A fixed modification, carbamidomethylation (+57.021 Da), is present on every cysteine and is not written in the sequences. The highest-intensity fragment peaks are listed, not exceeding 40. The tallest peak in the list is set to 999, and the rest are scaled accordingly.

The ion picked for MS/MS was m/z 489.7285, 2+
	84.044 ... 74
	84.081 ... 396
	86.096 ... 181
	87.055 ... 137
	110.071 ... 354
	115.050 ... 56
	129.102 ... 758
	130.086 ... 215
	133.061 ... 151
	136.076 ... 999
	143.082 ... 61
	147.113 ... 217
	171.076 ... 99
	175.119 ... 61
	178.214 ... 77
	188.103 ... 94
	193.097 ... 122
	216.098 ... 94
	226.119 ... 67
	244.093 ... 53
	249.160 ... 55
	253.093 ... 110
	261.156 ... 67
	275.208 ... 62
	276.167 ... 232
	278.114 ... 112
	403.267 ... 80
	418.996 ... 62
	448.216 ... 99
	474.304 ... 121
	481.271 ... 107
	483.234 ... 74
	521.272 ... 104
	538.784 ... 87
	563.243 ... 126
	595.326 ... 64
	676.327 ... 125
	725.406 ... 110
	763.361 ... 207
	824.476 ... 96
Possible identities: {"NTSLN[+0.9840]GDTR": "almost certain, 99%"}
PTMs: deamidation on N5
Monoisotopic mass: 977.4414 Da
Precursor mass error: +1.1 ppm
Cleavages seen: 6 of 8
Peak annotations:
- 86.096: Imm-L/I
- 87.055: a1
- 175.119: y1
- 188.103: a2
- 216.098: b2
- 276.167: y2
- 448.216: y4
- 563.243: y5
- 676.327: y6
- 763.361: y7

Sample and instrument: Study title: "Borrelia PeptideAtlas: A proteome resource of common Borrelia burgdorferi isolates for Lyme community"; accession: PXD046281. Biological source: Borreliella burgdorferi. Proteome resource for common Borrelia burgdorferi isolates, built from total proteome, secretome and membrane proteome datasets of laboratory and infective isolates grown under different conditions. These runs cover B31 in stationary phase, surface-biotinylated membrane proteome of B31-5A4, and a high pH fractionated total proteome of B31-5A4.